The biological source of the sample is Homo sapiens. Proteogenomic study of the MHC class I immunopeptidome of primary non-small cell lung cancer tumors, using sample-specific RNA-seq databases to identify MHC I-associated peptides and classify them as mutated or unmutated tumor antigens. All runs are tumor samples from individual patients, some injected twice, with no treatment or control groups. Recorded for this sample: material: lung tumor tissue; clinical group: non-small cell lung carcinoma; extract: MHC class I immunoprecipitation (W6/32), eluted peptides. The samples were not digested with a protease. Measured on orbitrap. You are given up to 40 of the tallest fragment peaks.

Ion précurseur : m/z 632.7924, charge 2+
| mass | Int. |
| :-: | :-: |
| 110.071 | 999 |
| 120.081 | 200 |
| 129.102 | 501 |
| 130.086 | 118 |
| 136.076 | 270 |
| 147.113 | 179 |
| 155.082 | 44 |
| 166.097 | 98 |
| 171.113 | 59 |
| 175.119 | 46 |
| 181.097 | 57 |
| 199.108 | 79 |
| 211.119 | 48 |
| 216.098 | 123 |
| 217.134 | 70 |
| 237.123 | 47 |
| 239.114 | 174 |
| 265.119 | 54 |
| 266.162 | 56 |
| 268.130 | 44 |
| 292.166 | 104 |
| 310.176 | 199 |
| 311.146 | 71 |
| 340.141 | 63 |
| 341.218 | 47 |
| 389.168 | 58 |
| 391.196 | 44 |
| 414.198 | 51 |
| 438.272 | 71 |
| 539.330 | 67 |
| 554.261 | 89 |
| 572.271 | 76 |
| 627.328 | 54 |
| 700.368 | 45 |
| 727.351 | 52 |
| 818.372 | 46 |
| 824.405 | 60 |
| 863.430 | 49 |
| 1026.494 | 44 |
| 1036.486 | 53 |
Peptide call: MPFDQAHKQY (prob. 55%)
Observed mass: 1263.570 Da
Peak assignments:
- y8+, 1036.486
- immonium H, 110.071
- immonium F, 120.081
- immonium Y, 136.076
Probably mixed in: HTYYKFDYK (2+), giving y1+ 147.113, b2+ 239.114, y2+ 310.176, y4+ 572.271, y5+ 700.368, y6+ 863.430, y7+ 1026.494